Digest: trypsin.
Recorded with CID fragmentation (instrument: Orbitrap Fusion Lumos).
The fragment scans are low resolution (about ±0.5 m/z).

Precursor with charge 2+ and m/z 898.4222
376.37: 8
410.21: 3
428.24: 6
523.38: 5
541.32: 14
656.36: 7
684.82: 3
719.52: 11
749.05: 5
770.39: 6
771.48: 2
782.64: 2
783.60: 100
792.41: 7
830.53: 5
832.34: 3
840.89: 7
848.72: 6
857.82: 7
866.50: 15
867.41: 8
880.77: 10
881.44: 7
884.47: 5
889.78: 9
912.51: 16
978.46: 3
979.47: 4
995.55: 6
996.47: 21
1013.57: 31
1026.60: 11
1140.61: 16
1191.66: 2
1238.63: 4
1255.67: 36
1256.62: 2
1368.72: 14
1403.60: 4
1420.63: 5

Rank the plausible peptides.
  DPSQIDNNEPYM(+15.99)K(+229.16), 99%

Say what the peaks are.
y(1)+ at 376.37, b(4)-H2O+ at 410.21, b(4)+ at 428.24, b(5)+ at 541.32, b(6)+ at 656.36, y(9)++ at 684.82, y(10)++ at 749.05, b(7)+ at 770.39, b(7)+ iso1 at 771.48, y(4)+ at 783.60, y(11)++ at 792.41, y(12)++ at 840.89, b(8)-H2O+ at 866.50, b(8)+ at 884.47, p-H2O++ at 889.78, y(5)+ at 912.51, b(9)-H2O+ at 995.55, b(9)-NH3+ at 996.47, b(9)+ at 1013.57, y(6)+ at 1026.60, y(7)+ at 1140.61, y(8)-NH3+ at 1238.63, y(8)+ at 1255.67, y(9)+ at 1368.72, b(12)-NH3+ at 1403.60, b(12)+ at 1420.63

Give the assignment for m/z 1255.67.
At m/z 1255.67 the ion is y(8)+, which denotes the last 8 residues (DNNEPYMK), charge 1+.

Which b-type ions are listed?
b4, b5, b6, b7, b8, b9 and b12.

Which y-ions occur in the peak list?
y1, y4, y5, y6, y7, y8, y9, y10, y11 and y12.

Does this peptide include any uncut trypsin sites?
No site was missed.